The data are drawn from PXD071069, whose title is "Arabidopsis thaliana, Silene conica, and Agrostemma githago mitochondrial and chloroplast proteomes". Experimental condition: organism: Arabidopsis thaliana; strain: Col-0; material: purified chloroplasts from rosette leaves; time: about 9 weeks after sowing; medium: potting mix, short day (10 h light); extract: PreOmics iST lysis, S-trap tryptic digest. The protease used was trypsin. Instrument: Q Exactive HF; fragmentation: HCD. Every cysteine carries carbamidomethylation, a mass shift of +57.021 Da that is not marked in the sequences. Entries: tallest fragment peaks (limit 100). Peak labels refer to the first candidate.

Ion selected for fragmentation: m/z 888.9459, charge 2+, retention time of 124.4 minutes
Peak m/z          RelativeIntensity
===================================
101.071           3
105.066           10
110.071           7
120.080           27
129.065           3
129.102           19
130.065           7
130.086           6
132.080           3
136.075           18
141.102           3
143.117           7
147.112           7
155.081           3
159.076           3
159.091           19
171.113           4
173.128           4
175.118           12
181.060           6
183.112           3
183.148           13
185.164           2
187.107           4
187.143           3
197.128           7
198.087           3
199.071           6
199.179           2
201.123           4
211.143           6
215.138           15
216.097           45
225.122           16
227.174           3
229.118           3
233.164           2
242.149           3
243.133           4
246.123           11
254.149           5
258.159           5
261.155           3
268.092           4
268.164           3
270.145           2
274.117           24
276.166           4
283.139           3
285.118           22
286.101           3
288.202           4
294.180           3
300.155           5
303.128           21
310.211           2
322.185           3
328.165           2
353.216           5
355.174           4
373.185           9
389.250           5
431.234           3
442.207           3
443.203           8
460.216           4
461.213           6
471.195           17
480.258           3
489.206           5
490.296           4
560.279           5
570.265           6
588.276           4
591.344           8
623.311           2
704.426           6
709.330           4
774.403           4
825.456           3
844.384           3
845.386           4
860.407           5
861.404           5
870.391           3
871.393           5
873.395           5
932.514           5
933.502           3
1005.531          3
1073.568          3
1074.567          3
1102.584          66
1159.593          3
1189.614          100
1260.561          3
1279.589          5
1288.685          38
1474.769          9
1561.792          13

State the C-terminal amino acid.
Residue: arginine (R).

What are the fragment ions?
y1 +R 175.118, y2 +T 276.166, y3 +L 389.250, y4 +T 490.296, y5 +T 591.344, y6 +L 704.426, y8 +DW 1005.531, y9 +P 1102.584, y10 +S 1189.614, y11 +V 1288.685, y12 +W 1474.769, y13 +S 1561.792, b2 +SQ 216.097, b3 +S 303.128, b4 +W 489.206, b5 +V 588.276, b2-H2O 198.087, b2-NH3 199.071, b3-H2O 285.118, b3-NH3 286.101, b4-H2O 471.195, b5-H2O 570.265, a4 461.213, a5 560.279, int VS 187.107, int LT-CO 187.143, int LT-H2O 197.128, int LT 215.138, int SW-CO 246.123, int SW 274.117, int SWV-H2O 355.174, int SWV 373.185, int SWVS 460.216, imm Q 101.071, imm W 159.091

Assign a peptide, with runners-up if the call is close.
SQSWVSPDWLTTLTR 0.99

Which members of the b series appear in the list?
b2, b3, b4 and b5.

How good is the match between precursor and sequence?
Referenced to the computed m/z of 888.9494, the error is -3.9 ppm.

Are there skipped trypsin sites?
Zero missed sites.